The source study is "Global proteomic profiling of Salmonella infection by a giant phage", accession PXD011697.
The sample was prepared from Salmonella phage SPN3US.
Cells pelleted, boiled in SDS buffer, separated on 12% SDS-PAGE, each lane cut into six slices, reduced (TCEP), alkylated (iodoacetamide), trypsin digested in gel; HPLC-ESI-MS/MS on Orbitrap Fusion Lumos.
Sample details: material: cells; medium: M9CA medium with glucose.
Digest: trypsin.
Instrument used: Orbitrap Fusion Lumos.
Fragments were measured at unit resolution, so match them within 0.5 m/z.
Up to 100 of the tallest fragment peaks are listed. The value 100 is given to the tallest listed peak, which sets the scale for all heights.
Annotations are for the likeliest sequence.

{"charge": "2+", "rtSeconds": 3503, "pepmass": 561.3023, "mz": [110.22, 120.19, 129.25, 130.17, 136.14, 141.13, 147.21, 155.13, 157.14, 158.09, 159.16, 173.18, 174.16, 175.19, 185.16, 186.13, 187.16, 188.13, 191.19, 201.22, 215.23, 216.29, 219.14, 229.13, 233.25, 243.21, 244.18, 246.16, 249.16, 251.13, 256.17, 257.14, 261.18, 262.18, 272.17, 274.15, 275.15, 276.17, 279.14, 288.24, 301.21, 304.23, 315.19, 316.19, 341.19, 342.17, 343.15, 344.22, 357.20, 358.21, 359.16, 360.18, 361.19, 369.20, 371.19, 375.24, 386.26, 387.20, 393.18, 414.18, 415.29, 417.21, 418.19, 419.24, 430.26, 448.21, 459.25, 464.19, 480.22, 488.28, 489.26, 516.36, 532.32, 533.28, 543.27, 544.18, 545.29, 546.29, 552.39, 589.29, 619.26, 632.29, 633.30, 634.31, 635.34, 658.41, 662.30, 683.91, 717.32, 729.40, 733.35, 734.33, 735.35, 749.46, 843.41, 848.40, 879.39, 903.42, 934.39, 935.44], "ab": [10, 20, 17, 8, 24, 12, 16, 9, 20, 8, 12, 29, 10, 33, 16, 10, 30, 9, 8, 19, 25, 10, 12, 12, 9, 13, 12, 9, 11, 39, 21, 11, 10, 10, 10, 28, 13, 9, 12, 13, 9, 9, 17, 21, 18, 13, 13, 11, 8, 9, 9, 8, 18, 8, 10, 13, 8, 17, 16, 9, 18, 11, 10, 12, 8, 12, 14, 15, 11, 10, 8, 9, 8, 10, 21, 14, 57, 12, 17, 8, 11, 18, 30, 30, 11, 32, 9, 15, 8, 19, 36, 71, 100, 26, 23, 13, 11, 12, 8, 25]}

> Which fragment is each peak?
imm. Y 136.14
y1+ 175.19
a2+ 251.13
y2-H2O+ 256.17
y2+ 274.15
b2+ 279.14
y3-H2O+ 357.20
y3-NH3+ 358.21
y3+ 375.24
b3+ 393.18
b4+ 464.19
y4+ 488.28
y5+ 545.29
y5+ M+1 546.29
prec-H2O++ 552.39
b6+ 634.31
b6+ M+1 635.34
y6+ 658.41
y7+ 729.40
y8+ 843.41
b8+ 848.40

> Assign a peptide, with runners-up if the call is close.
DYNALGITVR
Estimated confidence: confident, 99%

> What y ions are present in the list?
y1, y2, y3, y4, y5, y6, y7 and y8.

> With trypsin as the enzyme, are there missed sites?
None were missed.

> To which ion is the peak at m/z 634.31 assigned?
m/z 634.31 is b6+: the first 6 residues (DYNALG), charge 1+.

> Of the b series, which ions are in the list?
b2, b3, b4, b6 and b8.